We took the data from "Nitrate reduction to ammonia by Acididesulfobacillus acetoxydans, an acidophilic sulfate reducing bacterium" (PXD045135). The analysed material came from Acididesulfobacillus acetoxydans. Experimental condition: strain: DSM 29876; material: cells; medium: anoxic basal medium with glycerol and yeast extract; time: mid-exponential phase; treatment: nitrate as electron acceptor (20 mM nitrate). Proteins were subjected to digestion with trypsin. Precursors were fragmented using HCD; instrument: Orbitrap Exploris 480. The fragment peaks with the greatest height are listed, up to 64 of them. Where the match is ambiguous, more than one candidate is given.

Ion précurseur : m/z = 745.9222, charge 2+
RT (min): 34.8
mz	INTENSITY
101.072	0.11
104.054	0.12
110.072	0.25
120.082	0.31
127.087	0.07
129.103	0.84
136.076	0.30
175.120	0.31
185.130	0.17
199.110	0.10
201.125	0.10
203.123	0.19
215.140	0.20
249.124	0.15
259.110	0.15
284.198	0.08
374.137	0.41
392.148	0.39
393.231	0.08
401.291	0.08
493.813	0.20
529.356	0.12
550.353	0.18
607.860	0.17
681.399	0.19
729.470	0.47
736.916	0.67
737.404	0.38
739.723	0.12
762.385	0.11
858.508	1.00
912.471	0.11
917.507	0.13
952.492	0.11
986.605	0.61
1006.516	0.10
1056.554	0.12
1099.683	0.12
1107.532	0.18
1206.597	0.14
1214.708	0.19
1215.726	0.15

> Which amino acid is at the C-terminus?
R = arginine.

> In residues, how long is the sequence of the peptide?
Length: 12 residues.

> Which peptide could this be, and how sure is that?
- EFDLKESLQLLR: secure, 99%

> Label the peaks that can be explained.
175.120: y1, 401.291: y3, 529.356: y4, 729.470: y6, 858.508: y7, 986.605: y8, 493.813: y8++, 1099.683: y9, 550.353: y9++, 1214.708: y10, 607.860: y10++, 681.399: y11++, 392.148: b3, 762.385: b6, 259.110: b2-H2O, 374.137: b3-H2O, 249.124: a2, 736.916: prec-H2O++, 737.404: prec-NH3++, 201.125: internal-SL, 101.072: immonium Q, 120.082: immonium F

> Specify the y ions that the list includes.
y1, y3, y4, y6, y7, y8, y9, y10 and y11.

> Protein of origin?
Methyl-accepting chemotaxis protein (DEACI_0123, A0A8S0XUJ7), residues 6 to 17.

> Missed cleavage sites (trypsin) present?
The enzyme failed to cut after K5, giving a count of 1.